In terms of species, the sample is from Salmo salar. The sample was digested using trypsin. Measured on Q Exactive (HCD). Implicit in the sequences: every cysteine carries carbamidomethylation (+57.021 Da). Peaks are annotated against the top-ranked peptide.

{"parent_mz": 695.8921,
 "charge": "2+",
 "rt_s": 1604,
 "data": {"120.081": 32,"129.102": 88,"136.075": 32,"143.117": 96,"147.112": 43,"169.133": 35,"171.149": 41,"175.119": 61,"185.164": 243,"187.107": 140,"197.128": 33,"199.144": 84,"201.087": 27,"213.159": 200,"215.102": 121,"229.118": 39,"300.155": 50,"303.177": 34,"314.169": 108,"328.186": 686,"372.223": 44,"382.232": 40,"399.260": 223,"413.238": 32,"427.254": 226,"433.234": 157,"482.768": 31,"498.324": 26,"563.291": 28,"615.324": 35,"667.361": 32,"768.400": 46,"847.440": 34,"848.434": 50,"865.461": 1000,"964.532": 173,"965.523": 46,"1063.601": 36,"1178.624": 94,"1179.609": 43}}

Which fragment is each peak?
175.119 = y1+, 303.177 = y2+, 667.361 = y5+, 865.461 = y7+, 433.234 = y7++, 964.532 = y8+, 482.768 = y8++, 1063.601 = y9+, 1178.624 = y10+, 213.159 = b2+, 328.186 = b3+, 427.254 = b4+, 848.434 = y7-NH3+, 185.164 = a2+, 399.260 = a4+, 169.133 = int VP-CO, 171.149 = int VV-CO, 187.107 = int DV-CO, 197.128 = int VP, 199.144 = int VV, 215.102 = int DV, 229.118 = int LD, 314.169 = int DVV, 563.291 = int PTNIH

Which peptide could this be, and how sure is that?
VLDVVPTNIHQR (prob. 99%)

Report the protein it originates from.
Fructose-1,6-bisphosphatase isozyme 2 (fbp2, B5DGL9), residues 308 to 319.